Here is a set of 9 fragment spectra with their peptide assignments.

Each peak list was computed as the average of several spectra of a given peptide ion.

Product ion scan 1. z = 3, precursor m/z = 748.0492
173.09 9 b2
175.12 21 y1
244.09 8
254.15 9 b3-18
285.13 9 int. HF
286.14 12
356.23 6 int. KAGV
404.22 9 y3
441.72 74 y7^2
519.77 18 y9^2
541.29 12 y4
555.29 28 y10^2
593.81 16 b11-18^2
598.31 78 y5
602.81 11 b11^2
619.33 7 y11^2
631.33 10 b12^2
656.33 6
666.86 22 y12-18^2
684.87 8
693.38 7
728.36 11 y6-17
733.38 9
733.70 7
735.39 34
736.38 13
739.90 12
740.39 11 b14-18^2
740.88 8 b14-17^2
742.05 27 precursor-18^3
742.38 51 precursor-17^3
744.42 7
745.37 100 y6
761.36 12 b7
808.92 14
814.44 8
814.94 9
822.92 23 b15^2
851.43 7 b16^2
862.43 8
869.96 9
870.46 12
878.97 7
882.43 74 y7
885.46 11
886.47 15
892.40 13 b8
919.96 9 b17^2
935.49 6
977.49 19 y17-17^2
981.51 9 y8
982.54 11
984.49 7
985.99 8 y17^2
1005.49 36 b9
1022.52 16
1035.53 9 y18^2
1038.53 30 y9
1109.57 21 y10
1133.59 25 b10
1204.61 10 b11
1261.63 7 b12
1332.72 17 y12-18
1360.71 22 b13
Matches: {"ATVSMRDMLKAGVHFGHQTR": "very high"}

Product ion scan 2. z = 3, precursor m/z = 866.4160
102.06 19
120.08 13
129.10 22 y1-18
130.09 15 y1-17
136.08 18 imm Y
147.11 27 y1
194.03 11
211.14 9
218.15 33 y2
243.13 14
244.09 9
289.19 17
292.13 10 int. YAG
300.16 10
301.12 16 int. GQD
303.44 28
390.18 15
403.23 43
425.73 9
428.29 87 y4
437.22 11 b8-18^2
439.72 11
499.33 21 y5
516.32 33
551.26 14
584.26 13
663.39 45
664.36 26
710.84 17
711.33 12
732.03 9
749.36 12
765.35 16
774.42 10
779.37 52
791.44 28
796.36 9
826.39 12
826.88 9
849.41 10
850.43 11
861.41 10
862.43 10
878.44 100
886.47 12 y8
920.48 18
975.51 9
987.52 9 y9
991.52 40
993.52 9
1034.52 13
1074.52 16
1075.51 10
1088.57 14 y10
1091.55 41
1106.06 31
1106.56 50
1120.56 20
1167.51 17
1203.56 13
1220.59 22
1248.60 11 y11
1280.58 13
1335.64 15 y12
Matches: {"DKYAGQDIVSNASC[Carbamidomethyl]TTNC[Carbamidomethyl]LAPLAK": "high"}

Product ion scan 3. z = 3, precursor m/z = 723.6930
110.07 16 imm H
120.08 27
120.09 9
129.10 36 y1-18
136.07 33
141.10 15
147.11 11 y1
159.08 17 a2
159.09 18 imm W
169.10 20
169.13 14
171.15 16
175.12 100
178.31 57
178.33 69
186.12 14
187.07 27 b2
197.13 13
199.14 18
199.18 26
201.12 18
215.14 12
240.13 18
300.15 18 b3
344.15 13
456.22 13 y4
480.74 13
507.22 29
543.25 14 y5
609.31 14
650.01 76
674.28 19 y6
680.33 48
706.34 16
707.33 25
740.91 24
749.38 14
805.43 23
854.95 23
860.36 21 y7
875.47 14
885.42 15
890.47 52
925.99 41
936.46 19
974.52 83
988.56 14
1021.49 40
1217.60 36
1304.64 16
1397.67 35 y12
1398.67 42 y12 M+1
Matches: {"DALTADGKPLLDVWMSHGDK": "high"}

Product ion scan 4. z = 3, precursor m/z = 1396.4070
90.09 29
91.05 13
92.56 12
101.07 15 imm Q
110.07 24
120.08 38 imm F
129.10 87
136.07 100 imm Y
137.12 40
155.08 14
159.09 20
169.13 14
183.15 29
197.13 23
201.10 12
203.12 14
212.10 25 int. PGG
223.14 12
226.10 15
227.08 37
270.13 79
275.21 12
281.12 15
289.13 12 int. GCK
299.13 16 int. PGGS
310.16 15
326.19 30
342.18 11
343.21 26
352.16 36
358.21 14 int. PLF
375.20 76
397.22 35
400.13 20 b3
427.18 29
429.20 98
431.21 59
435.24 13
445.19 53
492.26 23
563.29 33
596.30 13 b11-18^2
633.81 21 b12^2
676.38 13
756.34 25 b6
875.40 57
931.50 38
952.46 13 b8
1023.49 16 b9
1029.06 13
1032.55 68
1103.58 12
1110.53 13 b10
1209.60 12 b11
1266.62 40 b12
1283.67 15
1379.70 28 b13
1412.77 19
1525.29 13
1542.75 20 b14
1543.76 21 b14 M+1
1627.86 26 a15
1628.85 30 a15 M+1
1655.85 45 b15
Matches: {"C[Pyro-carbamidomethyl]QQVTRPVASVGLYIPGGSAPLFSTVLM[Oxidation]LATPASIAGCKKV": "high"}

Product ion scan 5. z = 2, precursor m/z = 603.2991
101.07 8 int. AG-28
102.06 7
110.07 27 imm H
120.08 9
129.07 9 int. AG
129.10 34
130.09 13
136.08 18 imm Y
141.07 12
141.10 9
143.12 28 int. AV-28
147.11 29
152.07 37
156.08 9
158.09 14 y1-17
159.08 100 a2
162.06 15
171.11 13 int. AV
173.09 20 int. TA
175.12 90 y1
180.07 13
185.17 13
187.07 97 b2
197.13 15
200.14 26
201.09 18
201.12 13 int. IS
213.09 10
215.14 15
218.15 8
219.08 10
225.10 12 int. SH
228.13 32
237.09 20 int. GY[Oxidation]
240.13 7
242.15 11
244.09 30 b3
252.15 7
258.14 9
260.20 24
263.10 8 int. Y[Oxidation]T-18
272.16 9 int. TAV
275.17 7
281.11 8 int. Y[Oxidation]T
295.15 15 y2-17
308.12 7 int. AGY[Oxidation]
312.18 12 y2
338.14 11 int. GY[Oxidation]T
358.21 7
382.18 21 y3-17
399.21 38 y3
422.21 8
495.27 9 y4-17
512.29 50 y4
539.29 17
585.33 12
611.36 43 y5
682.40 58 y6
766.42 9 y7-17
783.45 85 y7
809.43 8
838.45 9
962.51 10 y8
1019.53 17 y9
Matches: {"DAGY[Oxidation]TAVISHR": "very high"}

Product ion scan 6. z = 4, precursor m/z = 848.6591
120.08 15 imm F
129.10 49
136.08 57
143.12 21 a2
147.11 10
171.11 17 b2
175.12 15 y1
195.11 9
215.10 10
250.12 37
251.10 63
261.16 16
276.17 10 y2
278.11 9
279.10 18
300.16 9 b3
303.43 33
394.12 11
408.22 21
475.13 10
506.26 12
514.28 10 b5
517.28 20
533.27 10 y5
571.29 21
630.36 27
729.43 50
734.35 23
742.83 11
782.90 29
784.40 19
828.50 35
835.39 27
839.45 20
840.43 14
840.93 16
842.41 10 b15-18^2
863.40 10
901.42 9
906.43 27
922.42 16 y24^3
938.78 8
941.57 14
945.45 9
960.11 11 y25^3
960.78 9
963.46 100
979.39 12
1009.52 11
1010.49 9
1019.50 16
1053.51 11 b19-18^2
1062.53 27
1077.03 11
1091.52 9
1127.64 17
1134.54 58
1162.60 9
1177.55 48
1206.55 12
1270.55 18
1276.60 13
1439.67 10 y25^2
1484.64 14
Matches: {"AVETLILDEADRM[Oxidation]LDM[Oxidation]GFAQDIEHIAGETR": "high"}

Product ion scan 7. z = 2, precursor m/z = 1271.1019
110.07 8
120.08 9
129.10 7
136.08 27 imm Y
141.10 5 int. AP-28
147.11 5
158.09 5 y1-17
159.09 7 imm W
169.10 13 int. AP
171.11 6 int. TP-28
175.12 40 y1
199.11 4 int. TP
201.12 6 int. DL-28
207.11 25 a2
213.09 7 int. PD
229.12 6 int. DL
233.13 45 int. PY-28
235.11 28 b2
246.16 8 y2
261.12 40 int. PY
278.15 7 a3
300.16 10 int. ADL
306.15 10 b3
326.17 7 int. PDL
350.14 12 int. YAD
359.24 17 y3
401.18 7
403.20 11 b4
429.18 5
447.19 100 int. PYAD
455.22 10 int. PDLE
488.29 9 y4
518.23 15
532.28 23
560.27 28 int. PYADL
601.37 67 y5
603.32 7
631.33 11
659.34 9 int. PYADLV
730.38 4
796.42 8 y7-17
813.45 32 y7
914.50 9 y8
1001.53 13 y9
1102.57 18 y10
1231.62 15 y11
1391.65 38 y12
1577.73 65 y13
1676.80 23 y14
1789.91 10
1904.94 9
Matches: {"AYAPYADLVWC[Carbamidomethyl]ETSTPDLELAR": "very high"}

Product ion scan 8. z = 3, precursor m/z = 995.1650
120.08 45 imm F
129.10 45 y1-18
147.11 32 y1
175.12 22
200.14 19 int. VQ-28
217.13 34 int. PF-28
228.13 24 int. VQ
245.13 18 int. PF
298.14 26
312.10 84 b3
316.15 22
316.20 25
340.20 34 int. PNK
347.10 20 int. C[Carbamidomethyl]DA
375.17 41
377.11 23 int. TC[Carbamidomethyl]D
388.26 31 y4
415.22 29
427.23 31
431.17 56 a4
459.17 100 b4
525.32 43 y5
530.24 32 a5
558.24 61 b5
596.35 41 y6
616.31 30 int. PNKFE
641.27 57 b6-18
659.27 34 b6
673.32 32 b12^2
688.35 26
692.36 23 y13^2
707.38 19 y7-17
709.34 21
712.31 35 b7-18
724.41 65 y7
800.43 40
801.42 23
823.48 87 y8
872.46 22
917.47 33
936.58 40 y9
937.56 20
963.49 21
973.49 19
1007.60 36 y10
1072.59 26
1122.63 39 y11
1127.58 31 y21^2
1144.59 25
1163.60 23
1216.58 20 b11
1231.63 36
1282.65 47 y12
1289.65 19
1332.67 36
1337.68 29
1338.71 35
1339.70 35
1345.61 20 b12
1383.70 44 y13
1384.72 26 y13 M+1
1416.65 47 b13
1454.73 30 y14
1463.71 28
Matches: {"C[Pyro-carbamidomethyl]APFVTAPNKFEALATC[Carbamidomethyl]DALVQAHGALK": "very high"}

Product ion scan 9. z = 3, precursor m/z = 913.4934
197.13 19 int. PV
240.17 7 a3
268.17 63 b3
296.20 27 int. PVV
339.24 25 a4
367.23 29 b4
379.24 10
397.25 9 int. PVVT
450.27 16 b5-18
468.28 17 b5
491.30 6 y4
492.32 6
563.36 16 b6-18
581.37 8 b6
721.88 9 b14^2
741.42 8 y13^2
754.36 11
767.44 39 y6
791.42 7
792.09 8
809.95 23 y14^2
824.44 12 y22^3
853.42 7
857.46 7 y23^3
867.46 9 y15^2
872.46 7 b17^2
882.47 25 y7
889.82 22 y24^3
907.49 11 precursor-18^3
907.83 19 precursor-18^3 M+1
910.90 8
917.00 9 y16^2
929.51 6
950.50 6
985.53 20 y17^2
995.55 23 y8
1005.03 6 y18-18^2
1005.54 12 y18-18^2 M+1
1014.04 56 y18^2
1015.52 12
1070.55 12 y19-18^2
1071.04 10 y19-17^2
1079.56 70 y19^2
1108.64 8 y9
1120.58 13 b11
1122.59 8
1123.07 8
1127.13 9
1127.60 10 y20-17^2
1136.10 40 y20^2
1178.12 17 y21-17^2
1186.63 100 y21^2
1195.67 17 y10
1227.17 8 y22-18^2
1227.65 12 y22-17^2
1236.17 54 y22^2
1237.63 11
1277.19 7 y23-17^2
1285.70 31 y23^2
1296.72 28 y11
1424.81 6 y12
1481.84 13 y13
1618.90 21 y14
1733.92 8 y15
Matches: {"APVVTIMGHVDHGKTSLLDYIRSTK": "very high"}

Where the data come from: This one is from Escherichia coli. Ion dissociation was performed by HCD.